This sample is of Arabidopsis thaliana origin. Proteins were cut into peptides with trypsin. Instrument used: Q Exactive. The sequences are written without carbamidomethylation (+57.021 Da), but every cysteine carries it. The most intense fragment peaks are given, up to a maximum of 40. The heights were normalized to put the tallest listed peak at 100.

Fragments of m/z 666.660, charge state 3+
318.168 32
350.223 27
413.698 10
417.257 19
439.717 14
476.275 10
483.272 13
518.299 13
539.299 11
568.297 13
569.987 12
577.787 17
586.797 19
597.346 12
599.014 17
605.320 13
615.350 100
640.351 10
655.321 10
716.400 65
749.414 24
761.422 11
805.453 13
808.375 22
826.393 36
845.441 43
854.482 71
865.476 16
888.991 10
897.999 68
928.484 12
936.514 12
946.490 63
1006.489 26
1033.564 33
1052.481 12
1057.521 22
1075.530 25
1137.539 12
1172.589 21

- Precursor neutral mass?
  Take the m/z, subtract 1.00728, multiply what remains by 3, and you get 1996.958 Da.

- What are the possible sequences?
  HVLW(diox)SNGPETETPTVGNK (prob. 90%)

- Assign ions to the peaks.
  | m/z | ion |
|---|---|
| 350.223 | b3 |
| 413.698 | b7^2+ |
| 518.299 | y5 |
| 568.297 | b4 |
| 577.787 | y11-18^2+ |
| 586.797 | y11^2+ |
| 597.346 | y6-18 |
| 615.350 | y6 |
| 655.321 | b5 |
| 716.400 | y7 |
| 808.375 | b7-18 |
| 826.393 | b7 |
| 845.441 | y8 |
| 928.484 | y9-18 |
| 946.490 | y9 |
| 1052.481 | b9 |
| 1057.521 | y10-18 |
| 1075.530 | y10 |
| 1172.589 | y11 |

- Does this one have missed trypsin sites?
  It has none.

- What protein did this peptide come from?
  Allene oxide synthase, chloroplastic (CYP74A, Q96242), residues 452 to 469; the same sequence is also encoded elsewhere (other genes: 3).